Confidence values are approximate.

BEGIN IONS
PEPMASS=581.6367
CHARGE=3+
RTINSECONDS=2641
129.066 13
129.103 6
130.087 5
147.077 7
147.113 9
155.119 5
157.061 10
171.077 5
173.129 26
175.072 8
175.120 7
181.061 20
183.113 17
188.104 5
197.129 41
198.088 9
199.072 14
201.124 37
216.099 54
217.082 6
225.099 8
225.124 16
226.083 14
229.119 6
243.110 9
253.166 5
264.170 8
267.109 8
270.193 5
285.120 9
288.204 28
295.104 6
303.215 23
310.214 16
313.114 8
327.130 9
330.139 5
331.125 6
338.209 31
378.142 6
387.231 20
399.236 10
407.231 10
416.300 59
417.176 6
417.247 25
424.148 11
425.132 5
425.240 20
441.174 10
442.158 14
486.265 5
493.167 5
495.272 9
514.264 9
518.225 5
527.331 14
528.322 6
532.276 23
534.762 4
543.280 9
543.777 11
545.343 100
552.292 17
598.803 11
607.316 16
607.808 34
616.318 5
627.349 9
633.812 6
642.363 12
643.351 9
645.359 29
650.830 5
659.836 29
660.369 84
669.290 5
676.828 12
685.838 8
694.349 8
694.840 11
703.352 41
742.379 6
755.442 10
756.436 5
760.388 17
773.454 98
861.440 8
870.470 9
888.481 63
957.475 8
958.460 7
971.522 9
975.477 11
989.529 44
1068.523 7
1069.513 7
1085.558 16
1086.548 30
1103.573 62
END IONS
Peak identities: 147.113 -> y1 +K, 303.215 -> y2 +R, 416.300 -> y3 +L, 545.343 -> y4 +E, 660.369 -> y5 +D, 773.454 -> y6 +L, 387.231 -> y6(2+), 888.481 -> y7 +D, 989.529 -> y8 +T, 495.272 -> y8(2+), 1103.573 -> y9 +N, 552.292 -> y9(2+), 616.318 -> y10(2+) +Q, 659.836 -> y11(2+) +S, 703.352 -> y12(2+) +S, 225.124 -> b2 +(-17.03)-QL, 338.209 -> b3 +L, 425.240 -> b4 +S, 129.103 -> y1-H2O, 130.087 -> y1-NH3, 527.331 -> y4-H2O, 264.170 -> y4-H2O(2+), 642.363 -> y5-H2O, 755.442 -> y6-H2O, 870.470 -> y7-H2O, 971.522 -> y8-H2O, 486.265 -> y8-H2O(2+), 1085.558 -> y9-H2O, 1086.548 -> y9-NH3, 543.280 -> y9-H2O(2+), 543.777 -> y9-NH3(2+), 607.316 -> y10-H2O(2+), 607.808 -> y10-NH3(2+), 650.830 -> y11-H2O(2+), 694.349 -> y12-H2O(2+), 694.840 -> y12-NH3(2+), 407.231 -> b4-H2O, 197.129 -> a2, 310.214 -> a3, 147.077 -> int SS-CO, 157.061 -> int SS-H2O, 173.129 -> int LS-CO, 175.072 -> int SS, 183.113 -> int LS-H2O, 188.104 -> int SQ-CO, 198.088 -> int SQ-H2O, 199.072 -> int TD-H2O, 201.124 -> int LS, 216.099 -> int SQ, 217.082 -> int TD, 229.119 -> int DL, 243.110 -> int QN, 270.193 -> int LR, 313.114 -> int NTD-H2O, 330.139 -> int SQN, 331.125 -> int NTD, 399.236 -> int ELR, 417.176 -> int SSQN, 514.264 -> int DELR
Candidates, best first:
1. (-17.03)-QLLSSQNTDLDELRK | 99%
Formula: C73H123N21O28
Monoisotopic mass: 1741.8846 Da
Mass error: +2.1 ppm
Explained intensity: 75%
Backbone bonds with an ion: 13 of 14
Protein: TBC1 domain family member 22B (TBC1D22B, Q9NU19)
Residues: 191-205
Species: Homo sapiens
Precursor neutral mass: 1741.888 Da
Residues the ladder does not order: Q1-L2

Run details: Sample origin: Homo sapiens. The digest was prepared with trypsin. Fragmentation used: HCD.